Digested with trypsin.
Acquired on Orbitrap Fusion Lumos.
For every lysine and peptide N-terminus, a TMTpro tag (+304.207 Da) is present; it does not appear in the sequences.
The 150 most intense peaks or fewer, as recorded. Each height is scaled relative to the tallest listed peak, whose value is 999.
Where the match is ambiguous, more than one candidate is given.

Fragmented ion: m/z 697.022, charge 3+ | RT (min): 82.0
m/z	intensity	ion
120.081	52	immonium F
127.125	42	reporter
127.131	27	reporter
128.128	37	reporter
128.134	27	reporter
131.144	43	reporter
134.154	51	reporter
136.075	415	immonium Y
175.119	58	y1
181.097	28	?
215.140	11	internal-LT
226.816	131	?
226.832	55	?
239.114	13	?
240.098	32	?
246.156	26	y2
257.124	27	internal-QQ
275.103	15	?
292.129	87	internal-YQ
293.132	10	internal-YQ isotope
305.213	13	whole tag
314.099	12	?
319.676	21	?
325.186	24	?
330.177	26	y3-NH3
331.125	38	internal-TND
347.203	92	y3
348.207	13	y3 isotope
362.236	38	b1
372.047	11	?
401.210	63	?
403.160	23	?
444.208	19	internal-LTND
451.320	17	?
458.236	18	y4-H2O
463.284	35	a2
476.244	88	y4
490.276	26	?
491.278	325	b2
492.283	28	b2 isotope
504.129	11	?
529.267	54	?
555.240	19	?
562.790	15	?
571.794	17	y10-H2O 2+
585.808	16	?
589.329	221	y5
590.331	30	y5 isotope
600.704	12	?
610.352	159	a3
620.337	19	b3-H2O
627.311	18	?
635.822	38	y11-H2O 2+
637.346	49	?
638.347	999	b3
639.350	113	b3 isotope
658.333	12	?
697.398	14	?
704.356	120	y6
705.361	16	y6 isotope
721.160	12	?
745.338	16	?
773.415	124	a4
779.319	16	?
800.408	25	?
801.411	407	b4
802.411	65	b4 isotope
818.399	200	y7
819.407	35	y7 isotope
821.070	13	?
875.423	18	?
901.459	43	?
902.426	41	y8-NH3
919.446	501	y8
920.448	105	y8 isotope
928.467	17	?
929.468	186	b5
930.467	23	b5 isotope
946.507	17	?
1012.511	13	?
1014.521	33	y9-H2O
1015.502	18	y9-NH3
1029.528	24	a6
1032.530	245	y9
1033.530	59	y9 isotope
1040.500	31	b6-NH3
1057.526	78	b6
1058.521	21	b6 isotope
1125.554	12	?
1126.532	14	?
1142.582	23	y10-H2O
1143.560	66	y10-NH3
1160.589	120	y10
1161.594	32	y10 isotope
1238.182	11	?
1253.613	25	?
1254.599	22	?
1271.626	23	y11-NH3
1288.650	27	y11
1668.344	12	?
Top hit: GEFYQQLTNDLETAR (near certain, 99%)
Formula: C85[13C]7H142N22[15N]2O31
Monoisotopic mass: 2088.0448 Da
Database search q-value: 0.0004
Measured neutral mass: 2088.044 Da